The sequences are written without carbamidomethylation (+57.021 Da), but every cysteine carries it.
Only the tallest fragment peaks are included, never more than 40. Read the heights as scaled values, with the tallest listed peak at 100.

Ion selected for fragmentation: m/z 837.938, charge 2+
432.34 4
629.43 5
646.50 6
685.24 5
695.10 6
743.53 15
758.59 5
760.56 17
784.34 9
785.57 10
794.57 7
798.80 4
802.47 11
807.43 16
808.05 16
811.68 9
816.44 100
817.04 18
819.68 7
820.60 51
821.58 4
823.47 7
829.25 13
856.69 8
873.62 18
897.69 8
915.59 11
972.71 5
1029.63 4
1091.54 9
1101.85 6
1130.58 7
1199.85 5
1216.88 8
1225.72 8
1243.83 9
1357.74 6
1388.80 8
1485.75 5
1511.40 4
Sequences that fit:
  TGQTADEVLNTLNK[Carbamyl]K: highly likely, 90%
Calculated monoisotopic mass: 1673.8584 Da; Matched intensity: 43%; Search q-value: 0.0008; From protein: Acetate kinase (ackA, P37877); Location: 255-269; Taxon: Bacillus subtilis; Neutral mass: 1673.861 Da; Residues whose order the peaks leave open: T1-Q3, T4-A5, K14-K15
Annotation:
m/z 873.62: y(7)
m/z 760.56: y(6)
m/z 743.53: y(6)-NH3
m/z 829.25: p-H2O²⁺
m/z 802.47: b(8)
m/z 915.59: b(9)
m/z 785.57: b(8)-NH3
m/z 784.34: b(8)-H2O
m/z 1243.83: b(12)
m/z 856.69: y(7)-NH3
m/z 1225.72: b(12)-H2O
m/z 1388.80: y(12)
m/z 1216.88: y(10)
m/z 1130.58: b(11)
m/z 1357.74: b(13)
m/z 1101.85: y(9)
m/z 646.50: y(5)
m/z 695.10: y(12)²⁺
m/z 629.43: y(5)-NH3
m/z 1199.85: y(10)-NH3
m/z 972.71: y(8)
m/z 685.24: b(7)-H2O
m/z 432.34: y(3)
m/z 1029.63: b(10)

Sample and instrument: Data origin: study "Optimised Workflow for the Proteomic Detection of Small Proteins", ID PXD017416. The sample derives from Bacillus subtilis subsp. subtilis str. 168. Cells sonicated; optional small-protein enrichment on 8.5 nm pore styrene-divinylbenzene resin; TCEP/iodoacetamide; digestion with trypsin, Lys-C or Arg-C (RapiGest in main experiment); C18 tips; nanoLC C18 20 cm; top20 CID on Orbitrap Elite or top10 HCD on Q Exactive. Recorded for this sample: strain: 168 trp+; material: cells; extract: Lys-C digest; method: LTQ Orbitrap Elite, CID. The peptides come from proteins digested with trypsin. Fragmentation was carried out by CID. Low-resolution MS/MS; allow 0.5 m/z on fragment masses.